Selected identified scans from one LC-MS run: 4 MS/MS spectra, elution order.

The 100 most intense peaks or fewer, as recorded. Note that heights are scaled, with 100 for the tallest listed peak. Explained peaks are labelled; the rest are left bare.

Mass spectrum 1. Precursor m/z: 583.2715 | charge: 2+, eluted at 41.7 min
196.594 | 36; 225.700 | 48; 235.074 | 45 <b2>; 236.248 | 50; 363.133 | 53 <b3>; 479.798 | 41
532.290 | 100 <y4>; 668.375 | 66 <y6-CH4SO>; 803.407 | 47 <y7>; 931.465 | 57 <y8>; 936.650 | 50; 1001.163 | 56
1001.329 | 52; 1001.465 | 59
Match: SM[+15.9949]QAAEPIM[+15.9949]R, 0.90

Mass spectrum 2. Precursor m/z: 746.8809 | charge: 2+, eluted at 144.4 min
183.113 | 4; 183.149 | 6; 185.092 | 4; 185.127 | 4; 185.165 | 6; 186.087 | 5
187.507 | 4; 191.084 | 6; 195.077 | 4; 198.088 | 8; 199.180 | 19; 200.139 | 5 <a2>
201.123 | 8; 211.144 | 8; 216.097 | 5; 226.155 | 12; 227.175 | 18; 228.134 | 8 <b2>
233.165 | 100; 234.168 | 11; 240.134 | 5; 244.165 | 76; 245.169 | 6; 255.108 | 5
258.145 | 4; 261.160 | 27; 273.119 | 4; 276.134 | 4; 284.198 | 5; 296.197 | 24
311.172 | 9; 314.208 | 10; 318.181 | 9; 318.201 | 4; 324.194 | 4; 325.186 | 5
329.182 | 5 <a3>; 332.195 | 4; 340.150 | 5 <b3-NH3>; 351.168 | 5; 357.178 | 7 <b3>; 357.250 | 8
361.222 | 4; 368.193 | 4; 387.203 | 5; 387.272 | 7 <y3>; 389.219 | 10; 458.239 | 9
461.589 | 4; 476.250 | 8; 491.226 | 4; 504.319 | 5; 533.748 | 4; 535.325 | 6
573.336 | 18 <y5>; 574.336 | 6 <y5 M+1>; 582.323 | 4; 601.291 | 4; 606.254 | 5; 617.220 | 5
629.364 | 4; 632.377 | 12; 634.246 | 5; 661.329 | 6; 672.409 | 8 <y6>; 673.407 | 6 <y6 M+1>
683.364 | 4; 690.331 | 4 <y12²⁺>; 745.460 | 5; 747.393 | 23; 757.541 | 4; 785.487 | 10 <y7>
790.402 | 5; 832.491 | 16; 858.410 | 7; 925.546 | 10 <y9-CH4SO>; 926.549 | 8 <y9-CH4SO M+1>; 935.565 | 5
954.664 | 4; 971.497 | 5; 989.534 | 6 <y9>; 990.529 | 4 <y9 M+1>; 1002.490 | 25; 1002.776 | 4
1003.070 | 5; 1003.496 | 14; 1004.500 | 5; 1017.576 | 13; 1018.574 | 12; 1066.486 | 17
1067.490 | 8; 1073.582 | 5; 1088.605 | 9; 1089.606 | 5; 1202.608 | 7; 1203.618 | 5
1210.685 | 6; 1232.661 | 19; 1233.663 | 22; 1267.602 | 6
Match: LNEM[+15.9949]GM[+15.9949]LVGEIVR, 0.90
Further peaks fit a co-eluting peptide: FIGSAGQSLGAFIPK (2+), giving 244.165 is y2, 261.160 is b2, 318.181 is b3, 357.250 is y3, 476.250 is b5, 504.319 is y4, 632.377 is y6, 661.329 is b7, 745.460 is y7, 832.491 is y8, 1017.576 is y10, 1088.605 is y11, 1232.661 is y13

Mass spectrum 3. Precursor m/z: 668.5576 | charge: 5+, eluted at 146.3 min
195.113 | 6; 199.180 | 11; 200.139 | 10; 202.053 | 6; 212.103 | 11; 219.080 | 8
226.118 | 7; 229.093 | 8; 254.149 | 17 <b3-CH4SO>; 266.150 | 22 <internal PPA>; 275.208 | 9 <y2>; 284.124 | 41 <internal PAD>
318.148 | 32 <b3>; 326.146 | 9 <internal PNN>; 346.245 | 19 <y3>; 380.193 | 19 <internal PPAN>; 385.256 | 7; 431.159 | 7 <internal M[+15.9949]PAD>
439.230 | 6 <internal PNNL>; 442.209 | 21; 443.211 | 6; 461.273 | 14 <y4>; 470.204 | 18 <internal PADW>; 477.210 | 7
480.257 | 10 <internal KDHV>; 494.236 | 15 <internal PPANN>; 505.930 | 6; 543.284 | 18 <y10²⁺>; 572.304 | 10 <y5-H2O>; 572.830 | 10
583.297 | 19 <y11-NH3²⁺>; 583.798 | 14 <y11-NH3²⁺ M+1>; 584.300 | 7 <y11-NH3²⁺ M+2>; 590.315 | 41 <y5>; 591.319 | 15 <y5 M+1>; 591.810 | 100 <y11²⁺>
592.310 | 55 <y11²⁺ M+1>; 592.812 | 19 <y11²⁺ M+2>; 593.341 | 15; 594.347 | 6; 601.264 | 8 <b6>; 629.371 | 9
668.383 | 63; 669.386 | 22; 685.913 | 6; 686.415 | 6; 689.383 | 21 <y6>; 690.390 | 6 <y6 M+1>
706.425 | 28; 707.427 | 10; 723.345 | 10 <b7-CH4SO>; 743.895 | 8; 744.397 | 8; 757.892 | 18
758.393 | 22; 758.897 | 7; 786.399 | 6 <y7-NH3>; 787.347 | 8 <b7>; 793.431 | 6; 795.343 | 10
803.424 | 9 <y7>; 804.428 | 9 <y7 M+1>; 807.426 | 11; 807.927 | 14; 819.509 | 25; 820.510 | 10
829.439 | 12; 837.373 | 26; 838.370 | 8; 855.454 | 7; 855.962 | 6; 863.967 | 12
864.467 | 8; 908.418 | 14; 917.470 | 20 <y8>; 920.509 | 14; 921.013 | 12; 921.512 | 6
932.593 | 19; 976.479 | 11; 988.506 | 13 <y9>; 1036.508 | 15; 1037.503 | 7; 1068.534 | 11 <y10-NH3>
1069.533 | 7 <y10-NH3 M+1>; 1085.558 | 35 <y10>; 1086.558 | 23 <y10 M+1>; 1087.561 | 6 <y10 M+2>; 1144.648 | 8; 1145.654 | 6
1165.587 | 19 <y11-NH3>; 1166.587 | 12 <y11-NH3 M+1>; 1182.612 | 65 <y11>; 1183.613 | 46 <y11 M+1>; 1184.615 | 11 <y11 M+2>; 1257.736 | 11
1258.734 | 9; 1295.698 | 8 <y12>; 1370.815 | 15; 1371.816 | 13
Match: VAM[+15.9949]PADWPNNLLIKDHVIIPPANNVEDAKK, 0.90

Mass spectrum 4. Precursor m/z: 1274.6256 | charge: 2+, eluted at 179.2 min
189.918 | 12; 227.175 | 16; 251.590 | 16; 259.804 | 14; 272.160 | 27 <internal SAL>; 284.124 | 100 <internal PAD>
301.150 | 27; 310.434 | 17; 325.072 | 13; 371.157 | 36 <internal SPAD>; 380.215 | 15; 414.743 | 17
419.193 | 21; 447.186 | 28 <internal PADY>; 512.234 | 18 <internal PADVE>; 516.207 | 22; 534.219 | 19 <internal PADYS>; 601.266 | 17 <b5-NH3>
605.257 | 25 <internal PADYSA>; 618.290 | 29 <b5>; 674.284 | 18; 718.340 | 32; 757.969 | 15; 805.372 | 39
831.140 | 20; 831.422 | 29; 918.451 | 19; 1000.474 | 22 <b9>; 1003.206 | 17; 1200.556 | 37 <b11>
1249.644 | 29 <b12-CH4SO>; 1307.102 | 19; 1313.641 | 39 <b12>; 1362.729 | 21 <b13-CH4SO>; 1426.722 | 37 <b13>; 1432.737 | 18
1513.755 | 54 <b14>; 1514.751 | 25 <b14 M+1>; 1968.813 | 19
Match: M[+15.9949]KLDNPADVEALLSPADYSALIGE, 0.90

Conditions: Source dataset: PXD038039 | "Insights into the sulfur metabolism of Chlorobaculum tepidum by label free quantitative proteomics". Sample: Chlorobaculum tepidum TLS. Recorded for this sample: material: whole cell lysate; time: 40 hours post incubation. Protease for the digest: trypsin. Acquired with HCD fragmentation.